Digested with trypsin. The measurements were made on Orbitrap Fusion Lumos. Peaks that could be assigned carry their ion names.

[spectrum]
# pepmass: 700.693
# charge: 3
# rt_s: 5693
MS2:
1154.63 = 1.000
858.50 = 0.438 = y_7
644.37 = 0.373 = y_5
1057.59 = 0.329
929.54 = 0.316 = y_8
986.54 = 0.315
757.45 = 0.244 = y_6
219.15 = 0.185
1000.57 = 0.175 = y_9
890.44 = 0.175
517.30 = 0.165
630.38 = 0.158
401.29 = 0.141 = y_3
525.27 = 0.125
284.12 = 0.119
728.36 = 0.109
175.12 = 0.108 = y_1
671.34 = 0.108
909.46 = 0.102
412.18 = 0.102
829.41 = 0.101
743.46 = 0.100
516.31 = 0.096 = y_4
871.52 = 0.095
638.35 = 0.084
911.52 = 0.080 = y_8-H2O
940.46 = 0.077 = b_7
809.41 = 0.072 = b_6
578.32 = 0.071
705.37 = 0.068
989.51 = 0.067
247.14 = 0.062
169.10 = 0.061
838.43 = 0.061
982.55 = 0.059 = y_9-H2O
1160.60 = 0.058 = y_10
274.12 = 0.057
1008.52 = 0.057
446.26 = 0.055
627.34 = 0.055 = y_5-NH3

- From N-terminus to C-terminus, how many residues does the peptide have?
  17 residues.

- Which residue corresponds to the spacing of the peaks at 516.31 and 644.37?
  The spacing of 128.06 matches glutamine (Q), whose residue mass is 128.06.

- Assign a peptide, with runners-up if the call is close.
  LKQEYFMC[Carbamidomethyl]AATLQDIIR 99%
Probable co-eluting peptide: VFPADQLIAEAVK [z=2] - b_2 (247.14), y_4 (446.26), y_6 (630.38), y_7 (743.46), y_8 (871.52), y_9 (986.54), y_10 (1057.59), y_11 (1154.63)